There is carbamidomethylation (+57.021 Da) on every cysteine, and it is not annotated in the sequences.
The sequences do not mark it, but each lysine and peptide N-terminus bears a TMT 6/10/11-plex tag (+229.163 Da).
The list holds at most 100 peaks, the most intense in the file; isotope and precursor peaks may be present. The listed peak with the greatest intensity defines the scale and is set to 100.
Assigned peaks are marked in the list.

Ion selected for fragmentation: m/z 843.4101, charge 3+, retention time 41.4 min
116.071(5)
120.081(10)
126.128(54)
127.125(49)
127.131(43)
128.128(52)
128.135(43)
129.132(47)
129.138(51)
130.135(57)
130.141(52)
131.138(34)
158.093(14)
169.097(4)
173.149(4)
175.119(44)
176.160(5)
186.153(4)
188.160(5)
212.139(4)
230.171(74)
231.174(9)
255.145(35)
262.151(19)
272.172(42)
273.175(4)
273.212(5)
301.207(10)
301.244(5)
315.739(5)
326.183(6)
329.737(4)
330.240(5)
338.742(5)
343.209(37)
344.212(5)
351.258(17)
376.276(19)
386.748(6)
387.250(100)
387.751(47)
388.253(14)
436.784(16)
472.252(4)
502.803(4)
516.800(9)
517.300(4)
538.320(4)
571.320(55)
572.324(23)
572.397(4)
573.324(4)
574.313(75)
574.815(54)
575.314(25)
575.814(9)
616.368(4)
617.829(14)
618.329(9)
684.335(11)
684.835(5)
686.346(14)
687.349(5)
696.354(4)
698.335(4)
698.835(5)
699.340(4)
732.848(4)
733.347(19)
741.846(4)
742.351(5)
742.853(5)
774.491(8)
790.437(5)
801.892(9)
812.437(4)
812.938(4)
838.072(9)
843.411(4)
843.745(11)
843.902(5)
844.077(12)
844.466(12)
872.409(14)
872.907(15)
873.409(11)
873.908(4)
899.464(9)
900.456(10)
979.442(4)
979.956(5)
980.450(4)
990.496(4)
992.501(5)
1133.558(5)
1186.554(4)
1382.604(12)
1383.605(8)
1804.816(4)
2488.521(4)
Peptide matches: unknown

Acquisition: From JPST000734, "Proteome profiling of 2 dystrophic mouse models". Sampled organism(s): Mus musculus. The sample: strain: C57BL/6 background; material: tibialis anterior muscle; health: mixed: healthy and Duchenne muscular dystrophy models; time: 80 weeks of age; multiplexed genotypes: wild type, mdx, mdx52 (3 mice each); fraction: IEF fraction 12. Proteins were cut into peptides with trypsin. Fragmentation was carried out by HCD, with Q Exactive as the instrument.